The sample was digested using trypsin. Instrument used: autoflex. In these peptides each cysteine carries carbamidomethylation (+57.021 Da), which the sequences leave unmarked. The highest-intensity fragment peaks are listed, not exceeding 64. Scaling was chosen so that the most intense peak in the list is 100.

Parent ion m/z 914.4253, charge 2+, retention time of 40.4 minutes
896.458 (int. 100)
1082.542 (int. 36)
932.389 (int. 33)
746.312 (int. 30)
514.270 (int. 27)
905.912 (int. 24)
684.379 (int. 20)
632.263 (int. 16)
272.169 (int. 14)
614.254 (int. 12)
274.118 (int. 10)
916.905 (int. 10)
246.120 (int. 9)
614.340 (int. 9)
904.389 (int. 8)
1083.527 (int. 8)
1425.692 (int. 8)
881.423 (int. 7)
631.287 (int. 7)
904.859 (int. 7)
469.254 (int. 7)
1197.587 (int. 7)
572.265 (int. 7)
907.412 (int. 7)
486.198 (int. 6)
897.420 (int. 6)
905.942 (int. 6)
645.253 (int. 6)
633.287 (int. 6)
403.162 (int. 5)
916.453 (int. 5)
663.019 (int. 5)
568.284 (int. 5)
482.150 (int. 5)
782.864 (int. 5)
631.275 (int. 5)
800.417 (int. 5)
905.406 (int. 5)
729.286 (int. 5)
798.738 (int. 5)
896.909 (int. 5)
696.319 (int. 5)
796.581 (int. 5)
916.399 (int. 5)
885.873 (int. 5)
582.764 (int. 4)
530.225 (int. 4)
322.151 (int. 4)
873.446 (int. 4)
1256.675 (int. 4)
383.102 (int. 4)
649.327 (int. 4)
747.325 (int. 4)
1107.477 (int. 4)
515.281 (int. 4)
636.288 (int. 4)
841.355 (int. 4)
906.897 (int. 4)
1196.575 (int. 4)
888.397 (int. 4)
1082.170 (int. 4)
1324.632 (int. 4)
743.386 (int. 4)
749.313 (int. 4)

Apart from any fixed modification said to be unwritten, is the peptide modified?
No modifications to list.

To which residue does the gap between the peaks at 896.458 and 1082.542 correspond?
The gap comes to 186.084. The residue that fits is tryptophan (W), residue mass 186.079.

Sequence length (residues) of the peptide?
Length: 15 residues.

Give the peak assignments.
272.169: y2 +PR
514.270: y4 +NQ
684.379: y6 +AV
896.458: y8 +PD
1082.542: y9 +W
1196.575: y10 +N
1324.632: y11 +Q
1425.692: y12 +T
274.118: b2 +CL
403.162: b3 +E
632.263: b5 +TQ
746.312: b6 +N
932.389: b7 +W
486.198: b4-H2O
614.254: b5-H2O
729.286: b6-NH3
904.389: a7
905.406: precursor-H2O++
905.912: precursor-NH3++

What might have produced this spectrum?
CLETQNWPDAVNQPR (prob. 0.99)

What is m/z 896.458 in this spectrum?
m/z 896.458 corresponds to y8, i.e. the last 8 residues (PDAVNQPR), charge 1+.

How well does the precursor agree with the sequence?
Error -0.5 ppm vs. calculated m/z 914.4258.

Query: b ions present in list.
b2, b3, b5, b6 and b7.

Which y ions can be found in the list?
y2, y4, y6, y8, y9, y10, y11 and y12.